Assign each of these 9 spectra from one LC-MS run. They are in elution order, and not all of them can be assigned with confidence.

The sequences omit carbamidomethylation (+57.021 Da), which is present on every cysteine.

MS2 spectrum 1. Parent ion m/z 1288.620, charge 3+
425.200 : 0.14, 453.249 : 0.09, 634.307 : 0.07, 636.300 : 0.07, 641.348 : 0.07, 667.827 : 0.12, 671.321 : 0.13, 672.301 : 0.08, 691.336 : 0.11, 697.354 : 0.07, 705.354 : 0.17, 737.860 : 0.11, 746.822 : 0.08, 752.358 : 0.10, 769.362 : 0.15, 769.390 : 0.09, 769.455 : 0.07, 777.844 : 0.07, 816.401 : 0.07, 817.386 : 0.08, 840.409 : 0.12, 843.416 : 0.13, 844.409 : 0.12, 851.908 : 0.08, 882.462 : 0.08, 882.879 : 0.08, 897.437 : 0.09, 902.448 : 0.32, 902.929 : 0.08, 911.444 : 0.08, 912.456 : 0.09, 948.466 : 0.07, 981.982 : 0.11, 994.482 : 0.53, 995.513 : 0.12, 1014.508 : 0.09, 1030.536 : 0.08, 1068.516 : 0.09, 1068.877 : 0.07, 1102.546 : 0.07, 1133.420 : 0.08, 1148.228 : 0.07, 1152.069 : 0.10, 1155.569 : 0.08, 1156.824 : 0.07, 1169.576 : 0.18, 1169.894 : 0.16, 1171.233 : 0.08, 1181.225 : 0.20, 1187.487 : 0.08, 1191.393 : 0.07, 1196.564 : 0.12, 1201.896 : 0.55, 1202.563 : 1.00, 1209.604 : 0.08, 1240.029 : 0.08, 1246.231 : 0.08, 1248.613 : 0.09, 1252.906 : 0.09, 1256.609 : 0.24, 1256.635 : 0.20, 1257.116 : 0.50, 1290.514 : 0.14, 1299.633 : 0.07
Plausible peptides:
1. IFPPETSASVAAT(+79.97)PPPSTASAPAAVNSSASADKPLSNM(+15.99)K	0.45
2. IFPPETSAS(+79.97)VAATPPPSTASAPAAVNSSASADKPLSNM(+15.99)K	0.05
3. anything else	0.50
Fragment ions (first sequence):
705.354 y6
769.455 y7-CH4SO
843.416 b8
902.448 y18++
948.466 y8
1201.896 y37+++
1256.609 y26++
1257.116 y26++ isotope

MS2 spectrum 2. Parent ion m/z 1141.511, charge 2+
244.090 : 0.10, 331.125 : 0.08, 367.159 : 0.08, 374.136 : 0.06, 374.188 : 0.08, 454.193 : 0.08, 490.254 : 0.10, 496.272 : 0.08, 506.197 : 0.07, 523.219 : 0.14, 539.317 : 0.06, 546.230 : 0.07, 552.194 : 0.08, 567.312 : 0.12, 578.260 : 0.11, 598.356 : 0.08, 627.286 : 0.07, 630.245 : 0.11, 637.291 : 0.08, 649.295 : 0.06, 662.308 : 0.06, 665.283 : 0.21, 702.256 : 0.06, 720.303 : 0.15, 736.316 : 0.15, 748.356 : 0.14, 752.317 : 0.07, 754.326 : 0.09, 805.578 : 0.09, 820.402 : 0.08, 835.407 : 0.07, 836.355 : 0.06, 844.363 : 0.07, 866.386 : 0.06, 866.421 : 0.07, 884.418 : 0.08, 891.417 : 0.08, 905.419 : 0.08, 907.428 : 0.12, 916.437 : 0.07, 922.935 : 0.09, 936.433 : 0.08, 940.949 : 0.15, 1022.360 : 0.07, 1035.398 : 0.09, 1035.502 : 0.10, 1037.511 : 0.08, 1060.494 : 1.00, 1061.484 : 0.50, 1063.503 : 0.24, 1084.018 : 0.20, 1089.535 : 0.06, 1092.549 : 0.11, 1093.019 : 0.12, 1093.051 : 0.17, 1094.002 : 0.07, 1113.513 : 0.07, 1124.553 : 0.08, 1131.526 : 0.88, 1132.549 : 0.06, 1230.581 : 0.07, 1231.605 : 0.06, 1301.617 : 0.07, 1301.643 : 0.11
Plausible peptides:
1. S(+79.97)ISSSNPDLAVAPGSVDDEVSR	0.60
2. SISSS(+79.97)NPDLAVAPGSVDDEVSR	0.15
3. SISS(+79.97)SNPDLAVAPGSVDDEVSR	0.10
4. SIS(+79.97)SSNPDLAVAPGSVDDEVSR	0.05
Fragment ions (first sequence):
490.254 y4
496.272 PDLAV internal
567.312 PDLAVA internal
720.303 y6
905.419 y18-H2O++
1035.398 b10-NH3
1060.494 y10
1113.513 y11-H2O
1124.553 b12-H3PO4
1131.526 y11
1230.581 y12
1301.643 y13

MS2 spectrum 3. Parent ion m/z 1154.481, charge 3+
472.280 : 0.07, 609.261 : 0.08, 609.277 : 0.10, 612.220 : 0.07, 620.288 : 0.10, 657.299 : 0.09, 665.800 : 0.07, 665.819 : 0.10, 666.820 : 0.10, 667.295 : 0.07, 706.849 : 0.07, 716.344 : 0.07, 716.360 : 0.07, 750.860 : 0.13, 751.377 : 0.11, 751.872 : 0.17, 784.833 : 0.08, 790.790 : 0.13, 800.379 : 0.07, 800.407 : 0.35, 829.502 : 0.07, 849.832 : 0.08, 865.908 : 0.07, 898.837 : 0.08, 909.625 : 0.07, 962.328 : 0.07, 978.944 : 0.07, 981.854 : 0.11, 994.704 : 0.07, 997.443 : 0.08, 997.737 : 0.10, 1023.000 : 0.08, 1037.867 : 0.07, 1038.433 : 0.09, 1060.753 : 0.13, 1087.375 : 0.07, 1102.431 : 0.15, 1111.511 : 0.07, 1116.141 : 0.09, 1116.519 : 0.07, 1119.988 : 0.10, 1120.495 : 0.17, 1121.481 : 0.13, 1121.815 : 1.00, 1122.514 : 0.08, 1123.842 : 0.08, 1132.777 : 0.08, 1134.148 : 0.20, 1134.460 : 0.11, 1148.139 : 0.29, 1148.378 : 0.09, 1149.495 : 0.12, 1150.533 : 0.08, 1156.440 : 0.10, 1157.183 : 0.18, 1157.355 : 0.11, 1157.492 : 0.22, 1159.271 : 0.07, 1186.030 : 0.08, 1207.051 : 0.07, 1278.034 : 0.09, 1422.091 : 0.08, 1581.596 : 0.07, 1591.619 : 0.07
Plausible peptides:
1. CGSGPVHISGQHLVAVEEDAES(+79.97)EDEEEEDVK selected as M+1	0.50
2. GVKPVFSIGDEEEYDTDEIDSSSM(+15.99)S(+79.97)DDDRK	0.05
3. anything else	0.45
Fragment ions (first sequence):
609.277 b12++
657.299 b13-NH3++
665.819 b13++
706.849 b14-NH3++
750.860 b15++
800.407 b16++
1121.481 prec-H3PO4+++
1121.815 prec-H3PO4+++ isotope
1148.139 prec-H2O+++
1186.030 b23-H3PO4++
1278.034 y23-H3PO4++

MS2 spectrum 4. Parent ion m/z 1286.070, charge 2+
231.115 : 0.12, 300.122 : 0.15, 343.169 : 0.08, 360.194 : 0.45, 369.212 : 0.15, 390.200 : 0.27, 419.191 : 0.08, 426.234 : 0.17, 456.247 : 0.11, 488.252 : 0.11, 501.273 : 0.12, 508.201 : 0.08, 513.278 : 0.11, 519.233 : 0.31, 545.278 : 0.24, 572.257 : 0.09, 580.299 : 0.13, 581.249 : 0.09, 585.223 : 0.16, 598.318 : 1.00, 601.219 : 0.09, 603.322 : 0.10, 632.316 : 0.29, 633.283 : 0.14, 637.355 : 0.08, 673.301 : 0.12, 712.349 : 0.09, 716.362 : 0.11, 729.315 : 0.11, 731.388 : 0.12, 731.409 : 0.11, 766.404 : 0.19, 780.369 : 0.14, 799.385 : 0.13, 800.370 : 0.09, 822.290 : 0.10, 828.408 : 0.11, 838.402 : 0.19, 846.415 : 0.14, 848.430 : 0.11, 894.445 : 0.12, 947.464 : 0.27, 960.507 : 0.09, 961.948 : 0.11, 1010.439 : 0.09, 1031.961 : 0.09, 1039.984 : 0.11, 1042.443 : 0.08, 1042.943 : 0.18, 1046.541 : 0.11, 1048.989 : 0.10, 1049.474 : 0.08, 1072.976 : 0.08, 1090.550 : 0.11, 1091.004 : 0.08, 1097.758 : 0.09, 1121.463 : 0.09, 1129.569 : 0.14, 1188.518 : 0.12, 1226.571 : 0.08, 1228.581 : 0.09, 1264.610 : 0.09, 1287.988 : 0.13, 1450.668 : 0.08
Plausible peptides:
1. M(+15.99)VIQGPSS(+79.97)PQGEAM(+15.99)VTDVLEDQK	0.80
2. M(+15.99)VIQGPS(+79.97)SPQGEAM(+15.99)VTDVLEDQK	0.15
Fragment ions (first sequence):
360.194 b3
390.200 y3
419.191 AM(+15.99)VT internal
488.252 b4
519.233 y4
545.278 b5
632.316 y5
731.388 y6
828.408 y7-H2O
838.402 y15++
846.415 y7
947.464 y8
1010.439 y19-CH4SO++
1042.443 y19++
1042.943 y19++ isotope
1046.541 y9
1121.463 b10
1129.569 y10-CH4SO
1264.610 y11
1450.668 y13

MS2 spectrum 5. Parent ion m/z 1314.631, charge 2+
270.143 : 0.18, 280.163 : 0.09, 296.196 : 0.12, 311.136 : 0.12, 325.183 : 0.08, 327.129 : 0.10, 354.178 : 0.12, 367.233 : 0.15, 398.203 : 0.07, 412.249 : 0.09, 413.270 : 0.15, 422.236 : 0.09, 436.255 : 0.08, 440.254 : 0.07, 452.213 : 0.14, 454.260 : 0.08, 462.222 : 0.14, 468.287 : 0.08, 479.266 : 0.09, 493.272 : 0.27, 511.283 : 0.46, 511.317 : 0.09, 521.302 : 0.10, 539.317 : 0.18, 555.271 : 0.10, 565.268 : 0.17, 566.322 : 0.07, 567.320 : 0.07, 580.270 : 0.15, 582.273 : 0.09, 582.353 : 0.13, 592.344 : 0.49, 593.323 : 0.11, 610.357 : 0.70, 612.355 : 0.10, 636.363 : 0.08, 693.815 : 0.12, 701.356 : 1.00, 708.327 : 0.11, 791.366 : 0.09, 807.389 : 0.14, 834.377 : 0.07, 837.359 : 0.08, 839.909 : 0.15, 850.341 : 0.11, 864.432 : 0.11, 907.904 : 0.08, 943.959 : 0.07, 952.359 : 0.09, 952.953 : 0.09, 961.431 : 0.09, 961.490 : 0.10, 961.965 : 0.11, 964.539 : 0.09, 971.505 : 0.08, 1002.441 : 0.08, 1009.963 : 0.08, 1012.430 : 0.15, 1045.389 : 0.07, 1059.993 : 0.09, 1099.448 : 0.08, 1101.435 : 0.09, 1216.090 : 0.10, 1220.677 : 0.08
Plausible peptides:
1. GAAPTLVPQQPEQVLSSGS(+79.97)PAASEAR	0.50
2. GAAPTLVPQQPEQVLS(+79.97)SGSPAASEAR	0.25
3. GAAPTLVPQQPEQVLSS(+79.97)GSPAASEAR	0.15
Fragment ions (first sequence):
270.143 APT internal
354.178 PQQ internal
398.203 b5
462.222 y4
493.272 b6-H2O
511.283 b6
580.270 PQQPE internal
592.344 b7-H2O
610.357 b7
701.356 y7
708.327 PQQPEQ internal
850.341 y8-H2O
961.431 y18++
1009.963 y19++
1099.448 y11

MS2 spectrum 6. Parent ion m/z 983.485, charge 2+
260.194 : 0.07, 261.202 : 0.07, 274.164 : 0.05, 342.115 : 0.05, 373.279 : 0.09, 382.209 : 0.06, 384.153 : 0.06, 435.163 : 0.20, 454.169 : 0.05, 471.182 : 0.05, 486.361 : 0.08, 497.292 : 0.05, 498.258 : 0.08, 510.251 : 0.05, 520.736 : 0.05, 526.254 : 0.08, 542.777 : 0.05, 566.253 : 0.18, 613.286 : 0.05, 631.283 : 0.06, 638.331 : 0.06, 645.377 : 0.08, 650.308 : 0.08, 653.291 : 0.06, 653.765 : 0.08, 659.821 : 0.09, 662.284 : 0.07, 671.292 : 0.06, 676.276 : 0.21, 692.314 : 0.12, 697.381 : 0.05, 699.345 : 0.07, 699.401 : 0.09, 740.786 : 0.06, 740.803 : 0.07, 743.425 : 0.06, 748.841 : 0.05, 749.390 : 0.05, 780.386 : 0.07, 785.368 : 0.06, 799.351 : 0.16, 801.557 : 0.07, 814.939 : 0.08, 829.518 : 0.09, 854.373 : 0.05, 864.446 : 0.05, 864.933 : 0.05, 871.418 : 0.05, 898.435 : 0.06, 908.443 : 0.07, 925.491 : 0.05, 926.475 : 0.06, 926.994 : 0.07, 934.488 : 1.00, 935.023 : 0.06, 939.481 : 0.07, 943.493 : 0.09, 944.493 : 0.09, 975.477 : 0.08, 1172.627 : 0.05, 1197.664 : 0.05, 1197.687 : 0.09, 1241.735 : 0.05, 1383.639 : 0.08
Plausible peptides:
1. (-17.03)-QQGSSLSGS(+79.97)KDNVELILK	0.80
2. (-17.03)-QQGSSLS(+79.97)GSKDNVELILK	0.15
Fragment ions (first sequence):
260.194 y2
373.279 y3
384.153 b4
471.182 b5
486.361 y4
520.736 b11-H3PO4++
566.253 b6-H2O
653.291 b7-H2O
671.292 b7
676.276 b13++
699.401 y13-H3PO4++
740.803 b14++
814.939 y16-H3PO4++
934.488 prec-H3PO4++
1197.687 y11-H3PO4

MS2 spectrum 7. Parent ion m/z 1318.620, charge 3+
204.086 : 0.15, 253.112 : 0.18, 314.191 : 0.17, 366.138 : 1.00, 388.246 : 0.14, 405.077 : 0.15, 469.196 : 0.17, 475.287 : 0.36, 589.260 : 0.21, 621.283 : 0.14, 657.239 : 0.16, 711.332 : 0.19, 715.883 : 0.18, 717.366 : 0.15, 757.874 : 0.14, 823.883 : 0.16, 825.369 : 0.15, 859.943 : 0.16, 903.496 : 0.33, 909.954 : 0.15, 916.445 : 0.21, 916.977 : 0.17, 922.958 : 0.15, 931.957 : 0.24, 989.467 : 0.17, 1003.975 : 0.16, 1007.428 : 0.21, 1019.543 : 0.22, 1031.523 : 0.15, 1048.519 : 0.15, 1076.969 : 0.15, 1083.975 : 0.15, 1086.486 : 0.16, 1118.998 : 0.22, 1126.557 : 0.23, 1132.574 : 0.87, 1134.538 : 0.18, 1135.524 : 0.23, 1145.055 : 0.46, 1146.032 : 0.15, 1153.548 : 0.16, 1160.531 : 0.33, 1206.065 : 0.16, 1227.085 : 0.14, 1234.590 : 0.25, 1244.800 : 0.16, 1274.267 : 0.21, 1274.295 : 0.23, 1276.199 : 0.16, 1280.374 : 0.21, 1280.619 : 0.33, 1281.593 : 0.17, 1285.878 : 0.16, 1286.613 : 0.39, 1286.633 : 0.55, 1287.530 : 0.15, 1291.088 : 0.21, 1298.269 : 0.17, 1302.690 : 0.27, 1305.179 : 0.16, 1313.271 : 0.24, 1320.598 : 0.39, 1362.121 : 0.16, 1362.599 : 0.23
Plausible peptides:
1. LPLQQHETAS(+79.97)QTSFPDVYNEGTQAVTEENIASLQK	0.30
2. LPLQQHET(+79.97)ASQTSFPDVYNEGTQAVTEENIASLQK	0.30
3. LPLQQHETASQTS(+79.97)FPDVYNEGTQAVTEENIASLQK	0.20
4. LPLQQHETASQT(+79.97)SFPDVYNEGTQAVTEENIASLQK	0.05
Fragment ions (first sequence):
475.287 y4
589.260 PDVYN internal
715.883 y13++
757.874 y14-NH3++
916.445 y17++
989.467 y18-NH3++
1031.523 y9
1118.998 b19++
1132.574 y10
1134.538 b20-H3PO4++
1145.055 y21-NH3++
1153.548 y21++
1227.085 y22++
1302.690 y12
1362.121 b24++

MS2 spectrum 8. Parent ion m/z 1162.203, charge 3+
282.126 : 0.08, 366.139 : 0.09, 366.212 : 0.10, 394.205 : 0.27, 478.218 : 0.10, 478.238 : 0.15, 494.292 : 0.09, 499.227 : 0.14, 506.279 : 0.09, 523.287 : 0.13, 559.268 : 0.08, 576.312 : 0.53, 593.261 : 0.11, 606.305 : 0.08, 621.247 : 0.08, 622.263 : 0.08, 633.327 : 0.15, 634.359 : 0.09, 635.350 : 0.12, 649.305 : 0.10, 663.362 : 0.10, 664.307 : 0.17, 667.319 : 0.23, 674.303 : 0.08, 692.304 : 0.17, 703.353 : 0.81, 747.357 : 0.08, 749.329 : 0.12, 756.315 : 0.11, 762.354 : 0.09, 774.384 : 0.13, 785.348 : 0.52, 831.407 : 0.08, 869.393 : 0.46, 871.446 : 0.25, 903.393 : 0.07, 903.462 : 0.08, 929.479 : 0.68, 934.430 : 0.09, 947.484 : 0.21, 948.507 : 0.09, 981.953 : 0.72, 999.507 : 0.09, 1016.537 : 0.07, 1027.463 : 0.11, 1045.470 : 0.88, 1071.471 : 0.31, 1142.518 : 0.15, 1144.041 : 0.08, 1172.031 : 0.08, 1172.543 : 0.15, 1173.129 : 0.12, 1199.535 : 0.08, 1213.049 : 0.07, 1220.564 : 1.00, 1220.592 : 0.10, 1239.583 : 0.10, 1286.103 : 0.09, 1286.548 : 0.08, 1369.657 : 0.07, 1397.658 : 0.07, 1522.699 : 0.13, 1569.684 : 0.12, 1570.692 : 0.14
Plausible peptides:
1. GVSS(+79.97)PIAGPAQPPPWPQPAPWSQPAFYDSSER	0.80
2. GVS(+79.97)SPIAGPAQPPPWPQPAPWSQPAFYDSSER	0.15
Fragment ions (first sequence):
394.205 PAQP internal
478.218 y4
499.227 PWSQ internal
523.287 b6-H3PO4
593.261 y5
606.305 PPWPQ internal
664.307 a7
667.319 PAPWSQ internal
674.303 b7-H2O
692.304 b7
703.353 PPPWPQ internal
749.329 b8
756.315 y6
785.348 y13++
869.393 y15++
903.393 y7
947.484 b11-H3PO4
981.953 y17++
1027.463 b11-H2O
1045.470 b11
1071.471 y9
1142.518 b12
1172.031 y20++
1172.543 y20++ isotope
1199.535 y10
1220.564 y21++
1239.583 b13
1286.548 y11
1522.699 b15
1569.684 y13
1570.692 y13 isotope

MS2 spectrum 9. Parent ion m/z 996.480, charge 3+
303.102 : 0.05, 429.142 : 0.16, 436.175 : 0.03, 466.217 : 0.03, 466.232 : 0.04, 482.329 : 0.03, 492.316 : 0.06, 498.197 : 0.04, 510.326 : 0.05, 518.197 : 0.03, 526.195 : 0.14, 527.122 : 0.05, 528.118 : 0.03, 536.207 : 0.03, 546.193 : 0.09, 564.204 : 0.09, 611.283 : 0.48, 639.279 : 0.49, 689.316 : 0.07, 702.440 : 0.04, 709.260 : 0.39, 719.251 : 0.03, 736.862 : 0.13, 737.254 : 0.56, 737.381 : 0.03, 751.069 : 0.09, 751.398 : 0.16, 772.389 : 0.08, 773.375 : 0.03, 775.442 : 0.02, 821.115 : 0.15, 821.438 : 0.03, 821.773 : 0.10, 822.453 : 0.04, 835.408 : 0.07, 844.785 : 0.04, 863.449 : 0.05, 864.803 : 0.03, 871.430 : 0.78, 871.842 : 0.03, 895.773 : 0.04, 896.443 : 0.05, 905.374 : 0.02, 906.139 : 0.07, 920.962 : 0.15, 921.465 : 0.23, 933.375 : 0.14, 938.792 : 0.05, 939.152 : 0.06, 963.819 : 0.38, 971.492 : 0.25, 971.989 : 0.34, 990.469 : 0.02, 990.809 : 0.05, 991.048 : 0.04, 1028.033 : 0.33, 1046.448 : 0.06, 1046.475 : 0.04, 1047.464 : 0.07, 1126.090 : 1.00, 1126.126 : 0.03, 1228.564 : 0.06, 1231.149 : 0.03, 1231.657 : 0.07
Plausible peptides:
1. (+42.01)-MEGS(+79.97)PIPVLTVPTAPYEDQRPAGGGGLR	0.90
Fragment ions:
303.102 b2
429.142 b4-H3PO4
510.326 PVLTV internal
526.195 b5-H3PO4
527.122 b4
639.279 b6-H3PO4
709.260 a6
719.251 b6-H2O
736.862 y14++
737.254 b6
772.389 y15++
835.408 b8-H3PO4
871.430 y17++
905.374 a8
920.962 y18++
921.465 y18++ isotope
933.375 b8
938.792 y27+++
963.819 prec-H3PO4+++
971.492 y19++
971.989 y19++ isotope
990.469 prec-H2O+++
990.809 prec-NH3+++
1028.033 y20++
1046.475 b9
1126.090 y22++
1228.564 b11-H2O
1231.149 y24++
1231.657 y24++ isotope

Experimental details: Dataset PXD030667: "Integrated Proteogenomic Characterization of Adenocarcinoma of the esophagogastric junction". The origin of the sample is Homo sapiens. Protein cleavage by trypsin. Spectrometer: autoflex.